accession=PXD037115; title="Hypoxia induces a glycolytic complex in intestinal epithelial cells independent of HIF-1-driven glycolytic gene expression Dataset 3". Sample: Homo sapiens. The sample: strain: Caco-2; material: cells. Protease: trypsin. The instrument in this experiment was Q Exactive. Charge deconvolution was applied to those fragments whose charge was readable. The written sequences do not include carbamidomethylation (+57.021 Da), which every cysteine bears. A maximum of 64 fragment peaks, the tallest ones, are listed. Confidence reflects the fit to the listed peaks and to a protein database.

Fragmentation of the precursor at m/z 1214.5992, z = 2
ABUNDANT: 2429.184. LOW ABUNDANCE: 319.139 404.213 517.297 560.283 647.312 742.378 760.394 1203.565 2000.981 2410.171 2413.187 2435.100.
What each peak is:
319.139	b3
560.283	b5
647.312	b6
760.394	b7
742.378	b7-H2O
Best candidate: NGFIQSLKDDPS(-18.01)QSANVLGEAQK (unlikely) / NGFIQSLKDDPSQS(-18.01)ANVLGEAQK (unlikely) / NGFIQSLKDDPSQSANVLGE(-18.01)AQK (unlikely)
Same sequence; the site is what is uncertain.